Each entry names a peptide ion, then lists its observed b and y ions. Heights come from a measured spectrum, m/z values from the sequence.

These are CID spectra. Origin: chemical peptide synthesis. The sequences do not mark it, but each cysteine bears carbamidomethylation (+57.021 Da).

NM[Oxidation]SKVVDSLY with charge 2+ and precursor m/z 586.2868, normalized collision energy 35
182.081 / 153 (y1); 262.086 / 123 (b2); 295.165 / 87 (y2); 338.178 / 18 (b6++); 349.118 / 21 (b3); 382.197 / 49 (y3); 395.692 / 50 (b7++); 412.232 / 11 (y7++); 439.208 / 194 (b8++); 455.748 / 14 (y8++);
477.213 / 132 (b4); 495.750 / 1000 (b9++); 497.224 / 129 (y4); 529.265 / 32 (y9++); 576.281 / 150 (b5); 596.293 / 18 (y5); 675.349 / 241 (b6); 695.361 / 33 (y6); 790.376 / 140 (b7); 823.456 / 33 (y7);
877.408 / 265 (b8); 910.488 / 228 (y8); 990.492 / 458 (b9); 1057.523 / 3 (y9)

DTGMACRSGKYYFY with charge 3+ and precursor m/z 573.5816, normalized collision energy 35
182.081 / 99 (y1); 217.082 / 50 (b2); 274.103 / 14 (b3); 329.150 / 46 (y2); 392.189 / 17 (y5++); 396.660 / 6 (b7++); 405.144 / 28 (b4); 440.176 / 11 (b8++); 464.216 / 5 (y7++); 468.687 / 33 (b9++);
476.181 / 28 (b5); 492.213 / 29 (y3); 532.734 / 30 (b10++); 542.267 / 40 (y8++); 614.266 / 27 (b11++); 622.282 / 78 (y9++); 636.212 / 16 (b6); 655.276 / 21 (y4); 657.800 / 268 (y10++); 695.798 / 78 (b12++);
723.321 / 92 (y11++); 751.831 / 857 (y12++); 769.332 / 1000 (b13++); 783.371 / 4 (y5); 792.313 / 28 (b7); 802.355 / 10 (y13++); 840.393 / 9 (y6); 879.345 / 4 (b8); 927.425 / 9 (y7); 936.366 / 6 (b9);
1064.461 / 1 (b10); 1227.525 / 1 (b11); 1243.556 / 1 (y9)

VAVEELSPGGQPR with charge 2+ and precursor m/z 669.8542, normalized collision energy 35
270.181 / 15 (b3); 272.172 / 108 (y2); 306.167 / 2 (y6++); 349.683 / 2 (y7++); 399.224 / 29 (b4); 400.230 / 28 (y3); 406.225 / 1 (y8++); 457.252 / 35 (y4); 470.746 / 4 (y9++); 514.273 / 34 (y5);
528.266 / 66 (b5); 535.267 / 15 (y10++); 584.801 / 103 (y11++); 611.326 / 1000 (y6); 620.320 / 8 (y12++); 641.350 / 340 (b6); 698.358 / 635 (y7); 728.383 / 262 (b7); 811.442 / 175 (y8); 825.435 / 15 (b8);
882.457 / 20 (b9); 939.478 / 26 (b10); 940.485 / 105 (y9); 1067.537 / 146 (b11); 1069.527 / 78 (y10); 1164.589 / 4 (b12); 1168.596 / 9 (y11); 1239.633 / 1 (y12)

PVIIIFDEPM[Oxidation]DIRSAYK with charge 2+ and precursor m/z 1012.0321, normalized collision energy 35
310.176 / 182 (y2); 310.213 / 182 (b3); 381.213 / 27 (y3); 423.297 / 455 (b4); 468.245 / 50 (y4); 500.250 / 17 (y8++); 536.381 / 279 (b5); 548.776 / 21 (y9++); 613.298 / 27 (y10++); 624.346 / 224 (y5);
683.449 / 200 (b6); 737.430 / 802 (y6); 744.345 / 46 (y12++); 778.413 / 44 (b13++); 798.476 / 693 (b7); 800.887 / 182 (y13++); 852.457 / 69 (y7); 857.429 / 214 (y14++); 857.448 / 214 (b15++); 913.971 / 192 (y15++);
927.519 / 417 (b8); 938.979 / 67 (b16++); 963.506 / 42 (y16++); 999.493 / 30 (y8); 1024.571 / 14 (b9); 1096.546 / 905 (y9); 1171.607 / 34 (b10); 1225.588 / 1000 (y10); 1286.634 / 323 (b11); 1340.615 / 502 (y11);
1399.718 / 64 (b12); 1487.683 / 678 (y12); 1555.819 / 66 (b13); 1600.768 / 287 (y13); 1642.851 / 26 (b14); 1713.852 / 197 (y14); 1713.888 / 197 (b15); 1826.936 / 12 (y15); 1876.951 / 30 (b16); 1926.004 / 1 (y16)

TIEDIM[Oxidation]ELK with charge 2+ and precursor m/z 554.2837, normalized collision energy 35
215.139 / 209 (b2); 260.197 / 15 (y2); 268.641 / 2 (y4++); 325.183 / 2 (y5++); 344.182 / 36 (b3); 382.697 / 2 (y6++); 389.239 / 27 (y3); 447.218 / 37 (y7++); 459.209 / 29 (b4); 503.760 / 24 (y8++);
536.275 / 328 (y4); 572.293 / 21 (b5); 649.359 / 39 (y5); 719.328 / 19 (b6); 764.386 / 151 (y6); 848.371 / 30 (b7); 893.428 / 1000 (y7); 961.455 / 98 (b8); 1006.513 / 5 (y8)

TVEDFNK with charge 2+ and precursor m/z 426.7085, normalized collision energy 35
147.113 / 3 (y1); 201.123 / 343 (b2); 261.156 / 5 (y2); 262.129 / 1 (y4++); 326.650 / 3 (y5++); 330.166 / 25 (b3); 376.185 / 14 (y6++); 408.224 / 50 (y3); 445.193 / 14 (b4); 523.251 / 77 (y4);
592.261 / 5 (b5); 652.294 / 1000 (y5); 706.304 / 5 (b6); 751.362 / 17 (y6)

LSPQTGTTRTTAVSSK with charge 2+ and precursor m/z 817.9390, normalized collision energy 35
234.145 / 3 (y2); 298.176 / 5 (b3); 321.177 / 53 (y3); 420.245 / 19 (y4); 425.243 / 3 (y8++); 426.235 / 7 (b4); 475.767 / 5 (y9++); 491.282 / 22 (y5); 522.278 / 4 (b10++); 526.291 / 13 (y10++);
527.282 / 10 (b5); 584.304 / 13 (b6); 592.330 / 31 (y6); 605.325 / 16 (y12++); 608.320 / 9 (b12++); 669.355 / 14 (y13++); 685.352 / 19 (b7); 693.378 / 16 (y7); 701.370 / 19 (b14++); 717.881 / 1000 (y14++);
761.397 / 130 (y15++); 786.399 / 57 (b8); 849.479 / 15 (y8); 942.500 / 22 (b9); 950.527 / 21 (y9); 1043.548 / 12 (b10); 1051.574 / 11 (y10); 1108.596 / 42 (y11); 1144.596 / 22 (b11); 1209.643 / 53 (y12);
1215.633 / 34 (b12); 1314.701 / 90 (b13); 1337.702 / 10 (y13); 1401.733 / 31 (b14); 1434.755 / 14 (y14); 1488.765 / 12 (b15)

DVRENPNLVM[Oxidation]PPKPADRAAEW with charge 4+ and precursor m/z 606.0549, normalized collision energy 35
186.106 / 2 (b3++); 205.097 / 14 (y1); 215.103 / 14 (b2); 307.648 / 8 (b5++); 334.140 / 6 (y2); 348.514 / 7 (y9+++); 356.175 / 26 (b6++); 371.204 / 10 (b3); 374.175 / 6 (y6++); 380.865 / 5 (y10+++);
405.177 / 73 (y3); 409.693 / 3 (y7++); 413.196 / 167 (b7++); 413.216 / 167 (y11+++); 458.220 / 30 (y8++); 462.227 / 68 (y12+++); 469.738 / 286 (b8++); 476.214 / 5 (y4); 495.250 / 106 (y13+++); 500.246 / 30 (b4);
519.272 / 111 (b9++); 522.267 / 20 (y9++); 532.945 / 66 (y14+++); 535.280 / 57 (b14+++); 570.793 / 185 (y10++); 570.959 / 185 (y15+++); 592.790 / 128 (b10++); 597.302 / 565 (b16+++); 614.289 / 279 (b5); 619.320 / 225 (y11++);
632.315 / 23 (y5); 641.316 / 20 (b11++); 641.324 / 20 (y17+++); 649.335 / 10 (b17+++); 673.014 / 29 (b18+++); 692.838 / 1000 (y12++); 711.342 / 31 (b6); 736.372 / 156 (y19+++); 739.708 / 85 (b20+++); 742.372 / 998 (y13++);
747.342 / 46 (y6); 769.395 / 24 (y20+++); 798.914 / 525 (y14++); 802.417 / 23 (b14++); 818.379 / 8 (y7); 825.385 / 61 (b7); 855.935 / 137 (y15++); 895.449 / 7 (b16++); 904.462 / 15 (y16++); 915.432 / 38 (y8);
938.469 / 35 (b8); 961.483 / 3 (y17++); 973.499 / 5 (b17++); 1037.537 / 9 (b9); 1043.527 / 1 (y9); 1044.536 / 2 (b19++); 1140.580 / 1 (y10); 1184.573 / 1 (b10); 1237.632 / 4 (y11); 1384.668 / 1 (y12)